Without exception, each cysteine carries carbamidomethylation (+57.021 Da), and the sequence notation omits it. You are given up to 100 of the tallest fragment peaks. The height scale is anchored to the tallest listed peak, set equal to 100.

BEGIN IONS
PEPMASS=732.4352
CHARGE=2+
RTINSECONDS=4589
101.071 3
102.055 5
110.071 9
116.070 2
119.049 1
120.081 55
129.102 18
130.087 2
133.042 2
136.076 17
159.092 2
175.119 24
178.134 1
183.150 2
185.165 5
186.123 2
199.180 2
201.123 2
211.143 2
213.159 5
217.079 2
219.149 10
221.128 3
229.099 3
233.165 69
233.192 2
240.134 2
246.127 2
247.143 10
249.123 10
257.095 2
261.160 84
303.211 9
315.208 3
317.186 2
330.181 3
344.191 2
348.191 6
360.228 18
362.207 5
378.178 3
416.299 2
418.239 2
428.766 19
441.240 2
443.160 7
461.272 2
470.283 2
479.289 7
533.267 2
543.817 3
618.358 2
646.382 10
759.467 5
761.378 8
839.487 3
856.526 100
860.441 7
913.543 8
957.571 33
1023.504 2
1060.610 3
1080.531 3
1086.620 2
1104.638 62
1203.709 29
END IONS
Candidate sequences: {"FLVFTPLTELKR": "high, 99%"}
PTMs: none | Monoisotopic mass: 1462.8548 Da | Mass error: +0.7 ppm | Cleavages seen: 9 of 11 | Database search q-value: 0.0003 | Protein: ATP-dependent 6-phosphofructokinase (DPMN_022614, A0A9D4NMT4) | Stretches of unproven order: F1-L2, T8-E9
Peak labels: y1 = 175.119, y2 = 303.211, y3 = 416.299, y5 = 646.382, y6 = 759.467, y7 = 856.526, y7++ = 428.766, y8 = 957.571, y8++ = 479.289, y9 = 1104.638, y10 = 1203.709, b2 = 261.160, b3 = 360.228, y8-H2O++ = 470.283, y9-H2O = 1086.620, y9-H2O++ = 543.817, a2 = 233.165, internal-PL-CO = 183.150, internal-LV-CO = 185.165, internal-PL = 211.143, internal-LV = 213.159, internal-VF-CO = 219.149, internal-FT-CO = 221.128, internal-VF = 247.143, internal-FT = 249.123, internal-VFT-H2O = 330.181, internal-VFT = 348.191, internal-LVFT = 461.272, imm E = 102.055, imm F = 120.081

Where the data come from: Species: Dreissena polymorpha. Digestion: trypsin. Analysis was carried out on Q Exactive HF.